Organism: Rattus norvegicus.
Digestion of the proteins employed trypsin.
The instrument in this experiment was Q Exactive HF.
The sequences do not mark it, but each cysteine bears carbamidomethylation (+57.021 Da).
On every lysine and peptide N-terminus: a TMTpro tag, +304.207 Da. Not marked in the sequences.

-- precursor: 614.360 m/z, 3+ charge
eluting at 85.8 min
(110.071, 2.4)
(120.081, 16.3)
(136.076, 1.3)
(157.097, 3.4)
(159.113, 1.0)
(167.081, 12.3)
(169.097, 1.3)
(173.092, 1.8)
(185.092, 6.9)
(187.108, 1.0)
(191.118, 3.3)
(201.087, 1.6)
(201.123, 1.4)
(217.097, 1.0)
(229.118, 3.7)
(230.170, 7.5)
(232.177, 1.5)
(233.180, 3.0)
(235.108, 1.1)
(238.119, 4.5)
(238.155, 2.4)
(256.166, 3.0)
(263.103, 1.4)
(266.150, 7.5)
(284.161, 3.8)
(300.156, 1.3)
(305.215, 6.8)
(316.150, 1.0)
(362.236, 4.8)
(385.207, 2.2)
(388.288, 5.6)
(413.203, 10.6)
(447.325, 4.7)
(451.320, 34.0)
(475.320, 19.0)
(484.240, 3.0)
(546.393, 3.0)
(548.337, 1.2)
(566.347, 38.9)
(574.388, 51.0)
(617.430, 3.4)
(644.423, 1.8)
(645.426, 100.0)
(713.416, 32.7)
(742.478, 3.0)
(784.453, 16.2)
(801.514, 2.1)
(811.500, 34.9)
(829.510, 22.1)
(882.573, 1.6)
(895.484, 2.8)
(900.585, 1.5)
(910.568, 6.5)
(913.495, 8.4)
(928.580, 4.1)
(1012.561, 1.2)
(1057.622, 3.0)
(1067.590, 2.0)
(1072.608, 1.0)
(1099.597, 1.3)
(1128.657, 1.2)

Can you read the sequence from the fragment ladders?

The neutral mass calculated from the precursor m/z 614.360 and charge 3+ is 1840.058 Da.

The y series goes from the C-terminus, and its starting value is water plus a proton (19.018):
y1 451.320: +432.302 = K(+304.21)
y2 566.347: +115.027 = D
y3 713.416: +147.069 = F
y4 784.453: +71.037 = A
y5 913.495: +129.042 = E
y6 1012.561: +99.066 = V
y7 1099.597: +87.036 = S
Between the last y ion and the whole peptide (MH+): 741.47 = an unresolved gap

Beginning at a proton (1.007), read the b ions from the N-terminus:
b1 362.236: +361.229 = G with the terminal +304.21
b2 475.320: +113.084 = L/I
b3 574.388: +99.068 = V
b4 645.426: +71.038 = A
b5 742.478: +97.052 = P
b6 829.510: +87.032 = S
b7 928.580: +99.070 = V
b8 1057.622: +129.042 = E
b9 1128.657: +71.035 = A
Whole peptide (MH+, less water) minus the last b ion: 694.40 = an unresolved gap

The peptide in the match is GIVAPSVEAFDK, at 1840.059 Da by calculation. The steps do not tell L from I, so the letters chosen there are not shown by the ladders.

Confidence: 99%
Explained peaks:
- b4+, 645.426
- b3+, 574.388
- y2+, 566.347
- b6-H2O+, 811.500
- y1+, 451.320
- y3+, 713.416
- b6+, 829.510
- b2+, 475.320
- Imm-F, 120.081
- y4+, 784.453
- internal PS-H2O, 167.081
- internal PSVE, 413.203
- y5+, 913.495
- internal PSV-H2O, 266.150
- internal PS, 185.092
- intact tag, 305.215
- b7-H2O+, 910.568
- b1+, 362.236
- a2+, 447.325
- b7+, 928.580
- internal PSV, 284.161
- internal VE, 229.118
- a4+, 617.430
- internal PS-CO, 157.097
- internal PSVEA, 484.240
- b8+, 1057.622
- b5+, 742.478
- a3+, 546.393
- y5-H2O+, 895.484
- a6+, 801.514
- internal EA-CO, 173.092
- internal EA, 201.087
- a7+, 900.585
- internal FD, 263.103
- internal VE-CO, 201.123
- internal AP, 169.097
- y7+, 1099.597
- internal VEA, 300.156
- y6+, 1012.561
- b9+, 1128.657
- y2-H2O+, 548.337
- internal FD-CO, 235.108
- internal SV, 187.108
- internal SV-CO, 159.113
- internal SVE, 316.150